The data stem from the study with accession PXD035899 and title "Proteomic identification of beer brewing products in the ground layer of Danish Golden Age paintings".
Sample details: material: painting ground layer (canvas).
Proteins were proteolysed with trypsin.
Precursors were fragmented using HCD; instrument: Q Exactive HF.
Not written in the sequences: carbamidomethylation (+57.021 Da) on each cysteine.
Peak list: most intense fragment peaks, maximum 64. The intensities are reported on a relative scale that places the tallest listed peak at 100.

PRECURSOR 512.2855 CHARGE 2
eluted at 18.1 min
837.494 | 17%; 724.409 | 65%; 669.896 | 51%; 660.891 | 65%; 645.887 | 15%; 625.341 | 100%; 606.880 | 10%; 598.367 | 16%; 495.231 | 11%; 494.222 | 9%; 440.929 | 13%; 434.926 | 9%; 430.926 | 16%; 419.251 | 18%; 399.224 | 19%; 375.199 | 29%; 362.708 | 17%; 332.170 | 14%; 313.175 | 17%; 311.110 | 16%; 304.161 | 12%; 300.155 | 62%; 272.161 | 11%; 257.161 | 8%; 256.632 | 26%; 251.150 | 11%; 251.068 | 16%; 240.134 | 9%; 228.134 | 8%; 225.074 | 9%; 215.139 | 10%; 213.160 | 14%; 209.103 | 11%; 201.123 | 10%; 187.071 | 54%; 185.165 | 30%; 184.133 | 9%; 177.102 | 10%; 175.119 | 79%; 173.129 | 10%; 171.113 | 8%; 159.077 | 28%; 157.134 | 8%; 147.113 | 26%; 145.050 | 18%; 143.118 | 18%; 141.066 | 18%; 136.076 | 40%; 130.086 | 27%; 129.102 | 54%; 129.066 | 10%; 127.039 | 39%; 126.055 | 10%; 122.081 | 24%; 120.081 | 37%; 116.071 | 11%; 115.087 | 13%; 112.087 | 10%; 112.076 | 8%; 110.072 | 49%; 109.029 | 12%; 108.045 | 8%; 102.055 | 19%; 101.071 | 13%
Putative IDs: {"GEIVIHAQ(+0.98)R": 0.99}
Calculated monoisotopic mass: 1022.5509 Da
Mass error: +5.4 ppm
Explained intensity: 49%
Cleavages seen: 7 of 8
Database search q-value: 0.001
Precursor neutral mass: 1022.556 Da
Stretches of unproven order: G1-E2
Peaks accounted for:
* 175.119 = y1
* 304.161 = y2
* 375.199 = y3
* 256.632 = y4++
* 625.341 = y5
* 313.175 = y5++
* 724.409 = y6
* 362.708 = y6++
* 837.494 = y7
* 419.251 = y7++
* 187.071 = b2
* 300.155 = b3
* 399.224 = b4
* 495.231 = y4-NH3
* 159.077 = a2
* 272.161 = a3
* 185.165 = internal-IV-CO
* 209.103 = internal-HA
* 213.160 = internal-IV
* 251.150 = internal-IH
* 102.055 = imm. E
* 110.072 = imm. H
* 112.087 = imm. R-NH3